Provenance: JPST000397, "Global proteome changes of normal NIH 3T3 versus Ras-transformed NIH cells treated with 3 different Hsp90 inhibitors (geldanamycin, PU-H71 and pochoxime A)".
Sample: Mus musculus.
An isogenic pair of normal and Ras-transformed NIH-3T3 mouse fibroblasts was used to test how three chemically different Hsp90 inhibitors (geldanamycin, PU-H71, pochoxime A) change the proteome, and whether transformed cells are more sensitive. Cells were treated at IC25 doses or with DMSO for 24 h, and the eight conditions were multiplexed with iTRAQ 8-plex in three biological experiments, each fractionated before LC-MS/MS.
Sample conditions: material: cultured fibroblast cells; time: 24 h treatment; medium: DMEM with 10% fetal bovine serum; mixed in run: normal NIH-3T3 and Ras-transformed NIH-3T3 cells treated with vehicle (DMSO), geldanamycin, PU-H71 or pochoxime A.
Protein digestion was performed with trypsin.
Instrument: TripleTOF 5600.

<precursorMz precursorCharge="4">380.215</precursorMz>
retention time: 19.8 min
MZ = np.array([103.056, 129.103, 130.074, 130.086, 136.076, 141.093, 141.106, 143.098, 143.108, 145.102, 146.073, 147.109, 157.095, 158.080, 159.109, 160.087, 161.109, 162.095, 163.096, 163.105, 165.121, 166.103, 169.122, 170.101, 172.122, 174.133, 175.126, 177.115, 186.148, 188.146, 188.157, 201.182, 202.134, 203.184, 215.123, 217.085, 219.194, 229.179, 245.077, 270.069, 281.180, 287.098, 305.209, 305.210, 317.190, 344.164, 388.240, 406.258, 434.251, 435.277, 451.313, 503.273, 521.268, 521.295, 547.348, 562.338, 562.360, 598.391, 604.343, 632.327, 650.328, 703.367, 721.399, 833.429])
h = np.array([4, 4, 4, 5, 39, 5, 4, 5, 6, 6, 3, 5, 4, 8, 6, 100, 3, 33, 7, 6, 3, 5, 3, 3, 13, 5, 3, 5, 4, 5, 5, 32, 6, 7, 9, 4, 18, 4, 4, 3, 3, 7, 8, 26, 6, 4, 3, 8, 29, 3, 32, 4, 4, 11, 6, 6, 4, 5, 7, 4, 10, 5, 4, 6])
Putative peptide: [iTRAQ8plex]-TDEAAFQK[iTRAQ8plex] (85%)
Modified residues: an iTRAQ 8-plex tag on the N-terminus and an iTRAQ 8-plex tag on K8
Chemical formula: C53[13C]14H108N16[15N]2O21
Intensity explained: 17%
Bond coverage: 4 of 7
Peak annotations: y1 451.313; b1 406.258; b2 521.295; b3 650.328; y2-17 562.360; b2-18 503.273; b3-18 632.327; b4-18 703.367; whole tag 305.210